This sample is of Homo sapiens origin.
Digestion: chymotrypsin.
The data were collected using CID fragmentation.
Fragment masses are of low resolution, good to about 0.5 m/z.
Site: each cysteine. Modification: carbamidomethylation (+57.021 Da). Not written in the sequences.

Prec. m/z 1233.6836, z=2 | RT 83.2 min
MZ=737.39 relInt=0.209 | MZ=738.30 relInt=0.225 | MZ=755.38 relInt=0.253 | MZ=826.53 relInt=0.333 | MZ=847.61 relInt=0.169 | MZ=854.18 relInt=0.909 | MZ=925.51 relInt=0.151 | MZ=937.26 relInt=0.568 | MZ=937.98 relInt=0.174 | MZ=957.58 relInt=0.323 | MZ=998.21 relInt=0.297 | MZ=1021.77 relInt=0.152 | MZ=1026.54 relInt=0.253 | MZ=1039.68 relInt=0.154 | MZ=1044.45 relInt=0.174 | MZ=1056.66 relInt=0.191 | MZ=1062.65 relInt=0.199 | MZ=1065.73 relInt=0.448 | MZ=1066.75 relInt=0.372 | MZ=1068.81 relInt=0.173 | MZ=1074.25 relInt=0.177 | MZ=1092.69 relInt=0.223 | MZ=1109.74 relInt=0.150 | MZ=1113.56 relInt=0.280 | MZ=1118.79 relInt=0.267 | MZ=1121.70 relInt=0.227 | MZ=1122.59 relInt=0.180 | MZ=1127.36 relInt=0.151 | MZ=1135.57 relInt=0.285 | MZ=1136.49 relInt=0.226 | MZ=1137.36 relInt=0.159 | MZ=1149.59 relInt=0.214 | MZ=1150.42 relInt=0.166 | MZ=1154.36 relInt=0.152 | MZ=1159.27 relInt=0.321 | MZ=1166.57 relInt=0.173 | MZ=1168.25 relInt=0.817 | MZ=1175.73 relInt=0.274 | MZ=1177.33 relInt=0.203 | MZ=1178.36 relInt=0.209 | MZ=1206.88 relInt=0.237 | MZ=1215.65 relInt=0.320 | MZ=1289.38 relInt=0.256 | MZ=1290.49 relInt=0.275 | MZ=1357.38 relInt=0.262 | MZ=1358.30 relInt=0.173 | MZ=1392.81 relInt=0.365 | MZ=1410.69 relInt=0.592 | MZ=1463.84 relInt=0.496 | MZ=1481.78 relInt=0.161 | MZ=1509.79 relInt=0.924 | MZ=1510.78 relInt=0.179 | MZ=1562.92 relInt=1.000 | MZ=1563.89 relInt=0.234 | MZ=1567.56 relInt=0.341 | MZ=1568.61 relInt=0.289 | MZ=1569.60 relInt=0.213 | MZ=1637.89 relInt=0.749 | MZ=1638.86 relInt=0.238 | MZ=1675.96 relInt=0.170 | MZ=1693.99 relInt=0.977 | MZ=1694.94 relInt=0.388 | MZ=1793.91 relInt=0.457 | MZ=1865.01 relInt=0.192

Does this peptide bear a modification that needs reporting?
Nope.

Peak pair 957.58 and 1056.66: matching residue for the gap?
Spacing 99.08 -> valine (V), residue mass 99.07.

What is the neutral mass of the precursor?
2465.353 Da, the result of (m/z minus 1.00728) times 2.

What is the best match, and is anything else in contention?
{"VNEESTIPRSPTVVKGVAGGSVAVL": "99%"}

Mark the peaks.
{"b7-H2O": 755.38, "y18²⁺": 847.61, "y11": 957.58, "y21²⁺": 998.21, "b9": 1026.54, "y12": 1056.66, "y22²⁺": 1062.65, "b10": 1113.56, "y23²⁺": 1127.36, "b24²⁺": 1168.25, "b13": 1410.69, "a14": 1481.78, "b14": 1509.79, "b14+i": 1510.78, "b15": 1637.89, "b15+i": 1638.86, "y18-H2O": 1675.96, "y18": 1693.99, "b17": 1793.91, "b18": 1865.01}

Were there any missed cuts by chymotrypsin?
No missed cleavages.

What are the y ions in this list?
y11, y12, y18, y21, y22 and y23.

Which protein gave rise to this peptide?
Polymeric immunoglobulin receptor (PIGR, P01833), residues 346 to 370.